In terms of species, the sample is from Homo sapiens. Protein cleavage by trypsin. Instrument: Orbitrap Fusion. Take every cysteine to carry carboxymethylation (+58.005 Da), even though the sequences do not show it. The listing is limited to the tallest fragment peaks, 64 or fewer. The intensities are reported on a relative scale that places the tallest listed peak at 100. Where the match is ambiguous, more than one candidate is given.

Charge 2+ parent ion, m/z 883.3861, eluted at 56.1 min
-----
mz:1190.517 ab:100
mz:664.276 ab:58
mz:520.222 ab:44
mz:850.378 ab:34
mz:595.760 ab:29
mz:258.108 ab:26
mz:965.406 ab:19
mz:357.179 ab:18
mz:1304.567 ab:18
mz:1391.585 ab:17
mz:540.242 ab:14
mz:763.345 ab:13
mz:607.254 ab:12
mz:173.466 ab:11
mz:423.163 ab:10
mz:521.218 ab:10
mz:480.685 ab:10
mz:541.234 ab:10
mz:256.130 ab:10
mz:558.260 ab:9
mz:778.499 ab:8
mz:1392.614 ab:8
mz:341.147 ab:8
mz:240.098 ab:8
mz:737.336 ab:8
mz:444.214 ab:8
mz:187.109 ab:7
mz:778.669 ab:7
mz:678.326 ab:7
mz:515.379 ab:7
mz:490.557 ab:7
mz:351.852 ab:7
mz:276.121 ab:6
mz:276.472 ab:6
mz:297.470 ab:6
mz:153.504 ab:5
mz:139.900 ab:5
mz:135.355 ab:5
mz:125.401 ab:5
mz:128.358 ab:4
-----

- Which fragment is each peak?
  520.22: y4 | 607.25: y5 +S | 664.28: y6 +G | 763.35: y7 +V | 850.38: y8 +S | 965.41: y9 +D | 1190.52: y11 +PQ | 595.76: y11 2+ | 1304.57: y12 +N | 1391.59: y13 +S | 276.12: b3 +TSS | 258.11: b3-H2O | 357.18: b4-H2O | 444.21: b5-H2O | 558.26: b6-H2O | 187.11: internal-SV | 341.15: internal-PQD

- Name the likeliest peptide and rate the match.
  TSSVSNPQDSVGSPCSR
Estimated probability: 99%

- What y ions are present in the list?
  y4, y5, y6, y7, y8, y9, y11, y12 and y13.

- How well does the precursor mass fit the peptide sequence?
  The computed m/z is 883.3865; the error is therefore -0.5 ppm.

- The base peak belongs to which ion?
  What appears at m/z 1190.517 is y11, namely the last 11 residues (PQDSVGSPCSR), charge 1+.